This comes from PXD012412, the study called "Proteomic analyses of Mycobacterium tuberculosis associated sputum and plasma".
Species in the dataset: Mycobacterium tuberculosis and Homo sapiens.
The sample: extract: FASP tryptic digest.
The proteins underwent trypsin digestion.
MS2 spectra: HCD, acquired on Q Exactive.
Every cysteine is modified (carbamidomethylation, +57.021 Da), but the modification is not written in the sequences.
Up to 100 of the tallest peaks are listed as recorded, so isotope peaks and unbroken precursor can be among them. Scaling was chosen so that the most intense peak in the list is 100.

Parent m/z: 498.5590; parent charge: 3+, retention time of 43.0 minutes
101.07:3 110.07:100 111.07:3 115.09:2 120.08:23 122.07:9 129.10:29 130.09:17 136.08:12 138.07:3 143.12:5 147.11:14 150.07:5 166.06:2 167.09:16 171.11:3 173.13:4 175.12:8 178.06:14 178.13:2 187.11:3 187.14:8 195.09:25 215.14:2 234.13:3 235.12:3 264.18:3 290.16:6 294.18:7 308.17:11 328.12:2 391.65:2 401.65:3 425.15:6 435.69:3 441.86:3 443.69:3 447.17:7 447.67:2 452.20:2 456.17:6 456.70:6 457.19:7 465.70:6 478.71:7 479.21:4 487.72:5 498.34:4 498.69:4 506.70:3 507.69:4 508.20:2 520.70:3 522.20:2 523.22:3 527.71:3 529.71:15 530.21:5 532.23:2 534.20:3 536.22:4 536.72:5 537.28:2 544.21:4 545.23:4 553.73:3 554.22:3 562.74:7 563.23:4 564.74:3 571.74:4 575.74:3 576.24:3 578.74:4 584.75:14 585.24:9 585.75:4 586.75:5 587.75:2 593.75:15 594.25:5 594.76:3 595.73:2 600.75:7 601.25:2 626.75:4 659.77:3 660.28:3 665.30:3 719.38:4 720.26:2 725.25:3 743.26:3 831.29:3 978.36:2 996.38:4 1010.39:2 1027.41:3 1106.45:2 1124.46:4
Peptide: LGHPDTLNQGEFK with a calcium ion in place of two protons (+37.947 Da) (unlocalised)
Chance of being right: 90%
Taxon: Homo sapiens
Observed mass: 1492.655 Da
Peak annotations: 101.07 -> immonium Q | 110.07 -> immonium H | 111.07 -> immonium H iso1 | 120.08 -> immonium F | 129.10 -> y1-H2O | 130.09 -> y1-NH3 | 143.12 -> a2 | 147.11 -> y1 | 167.09 -> internal GH-CO | 171.11 -> b2 | 187.14 -> internal TL-CO | 195.09 -> internal GH | 215.14 -> internal TL | 235.12 -> internal HP | 290.16 -> b3-H2O | 294.18 -> y2 | 308.17 -> b3 | 441.86 -> y11+++ | 478.71 -> y8-H2O++ | 479.21 -> y8-NH3++ | 487.72 -> y8++ | 536.22 -> y9-H2O++ | 536.72 -> y9-NH3++ | 545.23 -> y9++ | 584.75 -> y10-H2O++ | 593.75 -> y10++ | 594.25 -> y10++ iso1 | 594.76 -> y10++ iso2 | 600.75 -> b11++ | 601.25 -> b11++ iso1 | 743.26 -> y6-NH3